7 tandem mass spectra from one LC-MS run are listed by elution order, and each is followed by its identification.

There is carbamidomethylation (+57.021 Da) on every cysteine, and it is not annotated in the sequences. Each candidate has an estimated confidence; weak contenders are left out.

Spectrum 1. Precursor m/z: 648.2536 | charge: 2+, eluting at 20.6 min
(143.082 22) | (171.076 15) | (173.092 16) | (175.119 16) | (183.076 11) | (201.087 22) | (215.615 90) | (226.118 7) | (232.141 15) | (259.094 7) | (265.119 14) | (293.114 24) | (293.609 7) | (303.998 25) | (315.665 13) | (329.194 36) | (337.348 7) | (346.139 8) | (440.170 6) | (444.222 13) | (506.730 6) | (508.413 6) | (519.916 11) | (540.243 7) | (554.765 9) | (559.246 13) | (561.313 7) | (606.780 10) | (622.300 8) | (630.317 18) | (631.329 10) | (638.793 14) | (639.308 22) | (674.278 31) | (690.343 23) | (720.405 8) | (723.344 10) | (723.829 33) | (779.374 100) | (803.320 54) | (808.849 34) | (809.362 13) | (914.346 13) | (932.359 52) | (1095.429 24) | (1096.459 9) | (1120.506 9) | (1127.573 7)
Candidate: EAYEEDDDGPR (high, 99%)
Modifications: none
Chemical formula: C52H74N14O25
Matched intensity: 33%
Bond coverage: 8 of 10
Stretches of unproven order: E1-A2, G9-P10
Fragment ions: a2 at 173.09, y1 at 175.12, b2-H2O at 183.08, b2 at 201.09, y3 at 329.19, b3-H2O at 346.14, y4 at 444.22, y5 at 559.25, y6 at 674.28, y7 at 803.32, y8-H2O at 914.35, y8 at 932.36, y9 at 1095.43

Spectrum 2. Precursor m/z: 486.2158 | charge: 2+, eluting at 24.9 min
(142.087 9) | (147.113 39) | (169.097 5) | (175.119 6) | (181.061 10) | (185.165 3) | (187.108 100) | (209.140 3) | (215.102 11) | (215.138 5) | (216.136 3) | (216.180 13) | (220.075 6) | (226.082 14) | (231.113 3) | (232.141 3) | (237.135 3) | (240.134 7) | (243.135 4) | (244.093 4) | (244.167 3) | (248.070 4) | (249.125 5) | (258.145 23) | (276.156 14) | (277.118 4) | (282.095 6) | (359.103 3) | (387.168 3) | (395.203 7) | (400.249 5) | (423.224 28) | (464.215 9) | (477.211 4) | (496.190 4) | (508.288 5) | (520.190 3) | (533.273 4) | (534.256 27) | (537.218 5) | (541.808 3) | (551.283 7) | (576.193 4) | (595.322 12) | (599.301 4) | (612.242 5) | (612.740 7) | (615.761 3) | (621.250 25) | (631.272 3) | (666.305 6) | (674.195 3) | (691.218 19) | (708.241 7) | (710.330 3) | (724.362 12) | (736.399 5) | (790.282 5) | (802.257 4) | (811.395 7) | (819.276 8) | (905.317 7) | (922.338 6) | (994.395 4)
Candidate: CSESLYGR (fairly high, 90%)
Modifications: only the fixed ones
Chemical formula: C39H62N12O15S
Matched intensity: 12%
Bond coverage: 7 of 7
Stretches of unproven order: none
Fragment ions: y1 at 175.12, a2 at 220.08, y2 at 232.14, b2 at 248.07, b3-H2O at 359.10, y3 at 395.20, prec-H2O²⁺ at 477.21, y4 at 508.29, y5 at 595.32, y6 at 724.36, y7 at 811.40

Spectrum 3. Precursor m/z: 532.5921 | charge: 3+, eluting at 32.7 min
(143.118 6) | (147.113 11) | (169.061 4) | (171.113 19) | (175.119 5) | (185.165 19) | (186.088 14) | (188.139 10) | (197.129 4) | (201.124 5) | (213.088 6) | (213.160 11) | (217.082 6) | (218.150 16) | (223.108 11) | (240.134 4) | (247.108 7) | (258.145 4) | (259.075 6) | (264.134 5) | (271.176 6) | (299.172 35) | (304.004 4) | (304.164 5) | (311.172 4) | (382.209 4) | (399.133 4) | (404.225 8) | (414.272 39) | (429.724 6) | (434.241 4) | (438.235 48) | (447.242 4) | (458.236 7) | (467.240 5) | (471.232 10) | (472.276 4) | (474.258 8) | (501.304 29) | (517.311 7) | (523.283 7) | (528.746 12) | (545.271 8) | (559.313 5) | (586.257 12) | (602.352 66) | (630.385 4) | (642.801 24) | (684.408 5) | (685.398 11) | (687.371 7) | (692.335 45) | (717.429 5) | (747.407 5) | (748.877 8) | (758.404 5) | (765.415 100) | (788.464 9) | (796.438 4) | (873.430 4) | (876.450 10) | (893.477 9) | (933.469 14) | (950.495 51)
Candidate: DEPAAAAPDAGASPVEK (fairly high, 90%)
Modifications: none
Chemical formula: C67H106N18O27
Matched intensity: 5%
Bond coverage: 6 of 16
Stretches of unproven order: D1-P8, G11-A12, P14-E16
Fragment ions: y1 at 147.11, a2 at 217.08, y2-H2O at 258.15, y4 at 472.28, y5 at 559.31, y7 at 687.37, y8 at 758.40, y9 at 873.43
Probably co-isolated: LGQYTSPVAK (2+, m/z 532.29): b2 at 171.11, y2 at 218.15, b3 at 299.17, y4 at 414.27, y5 at 501.30, y6 at 602.35, y7 at 765.42, y8 at 893.48, y9 at 950.50

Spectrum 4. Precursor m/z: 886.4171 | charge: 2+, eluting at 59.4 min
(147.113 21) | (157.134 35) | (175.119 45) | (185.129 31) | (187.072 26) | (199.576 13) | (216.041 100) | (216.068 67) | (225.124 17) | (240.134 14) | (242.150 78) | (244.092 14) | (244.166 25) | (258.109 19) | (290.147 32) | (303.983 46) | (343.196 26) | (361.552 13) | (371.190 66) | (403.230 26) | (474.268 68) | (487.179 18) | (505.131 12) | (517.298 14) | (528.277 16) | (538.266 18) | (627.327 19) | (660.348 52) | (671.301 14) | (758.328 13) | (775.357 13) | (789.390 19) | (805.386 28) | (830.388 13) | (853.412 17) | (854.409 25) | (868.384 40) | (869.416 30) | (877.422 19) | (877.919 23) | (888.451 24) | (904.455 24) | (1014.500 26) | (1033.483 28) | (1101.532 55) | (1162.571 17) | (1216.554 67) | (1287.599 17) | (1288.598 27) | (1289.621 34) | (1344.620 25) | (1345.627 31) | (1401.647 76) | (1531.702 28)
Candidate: LAGEGGADSQPEWALDR (high, 99%)
Modifications: none
Chemical formula: C75H114N22O28
Matched intensity: 59%
Bond coverage: 14 of 16
Stretches of unproven order: L1-A2, Q10-P11
Fragment ions: a2 at 157.13, y1 at 175.12, b2 at 185.13, int(GE) at 187.07, b3 at 242.15, int(GEG) at 244.09, int(AGE) at 258.11, y2 at 290.15, a4 at 343.20, b4 at 371.19, y3 at 403.23, y4 at 474.27, b7-H2O at 538.27, y5 at 660.35, b8 at 671.30, b9 at 758.33, y6 at 789.39, b10-H2O at 868.38, y7-NH3 at 869.42, y8 at 1014.50, y9 at 1101.53, y10 at 1216.55, y11 at 1287.60, y11 iso1 at 1288.60, y12 at 1344.62, y12 iso1 at 1345.63, y13 at 1401.65

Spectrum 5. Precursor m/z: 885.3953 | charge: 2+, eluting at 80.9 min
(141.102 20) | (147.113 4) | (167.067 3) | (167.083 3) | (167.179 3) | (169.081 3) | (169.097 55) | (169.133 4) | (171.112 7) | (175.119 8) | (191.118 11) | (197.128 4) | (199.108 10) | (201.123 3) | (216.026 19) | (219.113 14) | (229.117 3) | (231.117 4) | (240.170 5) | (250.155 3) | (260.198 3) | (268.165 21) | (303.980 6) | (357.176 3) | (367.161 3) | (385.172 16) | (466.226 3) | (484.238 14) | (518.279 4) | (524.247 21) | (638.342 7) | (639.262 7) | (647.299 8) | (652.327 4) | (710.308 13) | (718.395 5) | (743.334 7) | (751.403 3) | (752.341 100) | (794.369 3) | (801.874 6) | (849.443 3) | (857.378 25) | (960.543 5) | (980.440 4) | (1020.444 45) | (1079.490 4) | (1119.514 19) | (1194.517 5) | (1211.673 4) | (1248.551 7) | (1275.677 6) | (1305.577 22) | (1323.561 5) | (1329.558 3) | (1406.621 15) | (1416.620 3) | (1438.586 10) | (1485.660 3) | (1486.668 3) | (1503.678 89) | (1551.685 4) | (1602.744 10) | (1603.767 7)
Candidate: AFLDEDDDMSLEEIK (fairly high, 90%)
Modifications: none
Chemical formula: C75H116N16O31S
Matched intensity: 10%
Bond coverage: 10 of 14
Stretches of unproven order: A1-F2, S10-L11
Fragment ions: y1 at 147.11, a2 at 191.12, b2 at 219.11, y2 at 260.20, y4 at 518.28, y6 at 718.40, y7 at 849.44, y9 at 1079.49, y10 at 1194.52, y11 at 1323.56, y12 at 1438.59, y13 at 1551.69
Probably co-isolated: APVPTGEVYFADSFDR (2+, m/z 885.92): b2 at 169.10, y1 at 175.12, b3 at 268.17, y4 at 524.25, b7 at 652.33, y6 at 710.31, b8 at 751.40, y7 at 857.38, y8 at 1020.44, y9 at 1119.51, y10 at 1248.55, y11 at 1305.58, y12 at 1406.62, y13 at 1503.68, y14 at 1602.74

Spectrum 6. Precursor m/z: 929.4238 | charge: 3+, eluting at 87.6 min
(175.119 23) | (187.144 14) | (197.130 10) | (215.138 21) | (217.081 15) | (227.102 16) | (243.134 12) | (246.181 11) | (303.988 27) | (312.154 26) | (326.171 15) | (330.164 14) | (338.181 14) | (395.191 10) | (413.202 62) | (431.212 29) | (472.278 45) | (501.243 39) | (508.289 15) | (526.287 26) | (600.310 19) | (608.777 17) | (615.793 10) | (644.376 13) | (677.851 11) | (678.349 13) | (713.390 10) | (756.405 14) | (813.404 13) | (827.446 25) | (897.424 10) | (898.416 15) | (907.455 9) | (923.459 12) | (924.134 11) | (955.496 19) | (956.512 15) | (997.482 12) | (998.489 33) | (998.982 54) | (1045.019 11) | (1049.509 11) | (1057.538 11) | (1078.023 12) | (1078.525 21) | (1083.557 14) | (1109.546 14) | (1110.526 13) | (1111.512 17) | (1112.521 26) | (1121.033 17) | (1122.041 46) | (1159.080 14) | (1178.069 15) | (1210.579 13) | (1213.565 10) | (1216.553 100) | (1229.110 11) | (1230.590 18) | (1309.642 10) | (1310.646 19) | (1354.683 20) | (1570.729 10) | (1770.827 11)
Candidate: SAASYM[+15.9949]LFDPEDNVM[+15.9949]QQNLVYYR (fairly high, 90%)
Modifications: oxidation on M6 and oxidation on M15
Chemical formula: C122H180N30O41S2
Matched intensity: 16%
Bond coverage: 9 of 22
Stretches of unproven order: S1-V14
Fragment ions: y1 at 175.12, y2 at 338.18, y3 at 501.24, y4 at 600.31, y9²⁺ at 615.79, y5 at 713.39, y6 at 827.45, y7 at 955.50, y8 at 1083.56, y9-NH3 at 1213.57, y9 at 1230.59

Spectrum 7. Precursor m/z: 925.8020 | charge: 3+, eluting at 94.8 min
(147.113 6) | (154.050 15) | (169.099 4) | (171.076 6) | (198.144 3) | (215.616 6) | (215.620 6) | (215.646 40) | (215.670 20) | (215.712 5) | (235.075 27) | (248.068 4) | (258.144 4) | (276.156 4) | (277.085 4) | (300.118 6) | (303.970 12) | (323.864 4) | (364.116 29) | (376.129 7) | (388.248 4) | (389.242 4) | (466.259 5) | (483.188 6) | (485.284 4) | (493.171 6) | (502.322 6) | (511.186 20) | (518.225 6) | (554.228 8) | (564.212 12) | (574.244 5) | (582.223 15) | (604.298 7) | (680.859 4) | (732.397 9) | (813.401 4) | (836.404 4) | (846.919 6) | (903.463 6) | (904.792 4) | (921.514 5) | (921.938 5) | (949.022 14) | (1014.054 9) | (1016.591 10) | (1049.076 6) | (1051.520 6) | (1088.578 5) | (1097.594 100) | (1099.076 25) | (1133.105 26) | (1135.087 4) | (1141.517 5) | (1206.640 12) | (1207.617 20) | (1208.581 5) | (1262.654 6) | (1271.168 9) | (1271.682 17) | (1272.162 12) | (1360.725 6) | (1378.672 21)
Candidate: SM[+15.9949]EFAPAEGAGTQDASRPLEVLLLEK (fairly high, 90%)
Modifications: oxidation on M2
Chemical formula: C120H195N31O42S
Matched intensity: 51%
Bond coverage: 10 of 25
Stretches of unproven order: S1-M2, A7-E8, G9-L22
Fragment ions: y1 at 147.11, int(AP) at 169.10, b2-CH4SO at 171.08, b2 at 235.08, y2-H2O at 258.14, y2 at 276.16, int(M[+15.9949]E) at 277.09, b3-CH4SO at 300.12, b3 at 364.12, y3 at 389.24, a4 at 483.19, b4-H2O at 493.17, y4 at 502.32, b4 at 511.19, b5-CH4SO at 518.23, a5 at 554.23, b5-H2O at 564.21, b5 at 582.22, y18²⁺ at 949.02, y20²⁺ at 1049.08, y21-H2O²⁺ at 1088.58, y21²⁺ at 1097.59, y22²⁺ at 1133.11, y23²⁺ at 1206.64, y24-NH3²⁺ at 1262.65, y24²⁺ at 1271.17

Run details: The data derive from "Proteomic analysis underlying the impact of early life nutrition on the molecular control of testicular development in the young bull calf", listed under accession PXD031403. Taxon: Bos taurus. Holstein bull calves were fed a high or moderate plane of nutrition for the first 12 weeks of life. Testes parenchyma proteomes were compared to see how early life nutrition affects testicular development. The sample: material: testes parenchyma. The protease here was trypsin. Which instrument and fragmentation? Q Exactive and HCD.